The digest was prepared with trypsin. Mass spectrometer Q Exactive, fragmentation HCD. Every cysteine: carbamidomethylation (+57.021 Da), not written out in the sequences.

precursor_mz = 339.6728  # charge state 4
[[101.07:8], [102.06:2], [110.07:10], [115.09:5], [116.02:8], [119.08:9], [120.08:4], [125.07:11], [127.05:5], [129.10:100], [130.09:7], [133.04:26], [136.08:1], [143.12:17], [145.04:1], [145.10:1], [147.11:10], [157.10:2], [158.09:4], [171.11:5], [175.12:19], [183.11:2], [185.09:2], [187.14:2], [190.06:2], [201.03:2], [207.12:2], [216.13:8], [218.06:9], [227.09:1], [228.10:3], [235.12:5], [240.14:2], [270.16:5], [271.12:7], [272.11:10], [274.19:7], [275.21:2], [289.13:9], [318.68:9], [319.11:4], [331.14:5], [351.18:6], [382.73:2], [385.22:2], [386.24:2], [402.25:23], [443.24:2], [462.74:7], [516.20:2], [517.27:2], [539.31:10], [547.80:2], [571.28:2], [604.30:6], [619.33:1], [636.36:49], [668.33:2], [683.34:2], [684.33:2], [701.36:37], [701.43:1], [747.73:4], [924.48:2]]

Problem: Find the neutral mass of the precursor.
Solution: Subtract 1.00728 from the m/z and multiply the result by 4: 1354.662 Da.

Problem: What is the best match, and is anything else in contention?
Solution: TCGLCKPHQVR, 99%

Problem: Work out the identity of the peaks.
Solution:
y(5)	636.36
C(cam) immonium	133.04
y(3)	402.25
y(1)	175.12
H immonium	110.07
y(4)	539.31
y(5)++	318.68
Q immonium	101.07
y(7)++	462.74
y(2)	274.19
int(CGL)	331.14
y(4)++	270.16
b(3)	319.11
y(1)-NH3	158.09
y(3)-NH3	385.22
y(6)++	382.73
y(7)	924.48
y(9)++	547.80
y(5)-NH3	619.33

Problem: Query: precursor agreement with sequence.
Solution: Computed m/z 339.6722, giving +1.7 ppm error.

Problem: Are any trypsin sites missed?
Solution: No site was missed.